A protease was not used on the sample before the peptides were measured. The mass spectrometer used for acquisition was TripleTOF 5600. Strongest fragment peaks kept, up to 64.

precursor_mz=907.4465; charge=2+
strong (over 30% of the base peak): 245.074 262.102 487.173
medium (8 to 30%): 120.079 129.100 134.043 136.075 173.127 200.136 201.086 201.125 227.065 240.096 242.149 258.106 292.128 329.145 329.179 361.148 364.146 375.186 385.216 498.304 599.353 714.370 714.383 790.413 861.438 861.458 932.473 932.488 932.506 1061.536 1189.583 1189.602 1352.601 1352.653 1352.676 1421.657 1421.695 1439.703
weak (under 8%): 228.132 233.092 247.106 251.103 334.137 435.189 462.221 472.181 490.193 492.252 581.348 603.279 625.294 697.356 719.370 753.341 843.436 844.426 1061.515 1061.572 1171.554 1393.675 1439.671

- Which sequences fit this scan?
  1. AAKNLTDFAEQYSIQD: 99%

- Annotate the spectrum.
  245.074 -> y2-NH3, 262.102 -> y2, 242.149 -> internal IQ, 136.075 -> Y immonium, 1061.536 -> b10, 1421.657 -> b13-H2O, 498.304 -> b5, 861.438 -> b8, 240.096 -> internal EQ-H2O, 1189.583 -> b11, 201.125 -> internal SI, 1352.653 -> b12, 932.488 -> b9, 385.216 -> b4, 258.106 -> internal EQ, 714.383 -> b7, 375.186 -> y3, 173.127 -> internal SI-CO, 329.145 -> internal AEQ, 134.043 -> y1, 599.353 -> b6, 329.179 -> internal NLT, 120.079 -> F immonium, 200.136 -> internal AK, 201.086 -> internal AE, 364.146 -> internal TDF, 292.128 -> internal QY, 1171.554 -> b11-H2O, 462.221 -> y4, 697.356 -> b7-NH3, 844.426 -> b8-NH3, 334.137 -> internal DFA, 625.294 -> y5, 492.252 -> internal QYSI, 251.103 -> internal YS, 1439.671 -> b13, 843.436 -> b8-H2O, 753.341 -> y6, 228.132 -> internal NL, 435.189 -> internal TDFA, 233.092 -> internal YS-H2O, 581.348 -> b6-H2O

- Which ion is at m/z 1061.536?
  The signal at m/z 1061.536 is annotated b10: the first 10 residues (AAKNLTDFAE), charge 1+.

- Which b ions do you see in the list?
  b4, b5, b6, b7, b8, b9, b10, b11, b12 and b13.

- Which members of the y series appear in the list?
  y1, y2, y3, y4, y5 and y6.

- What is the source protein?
  Apolipoprotein B-100 (APOB, P04114), residues 2557 to 2572.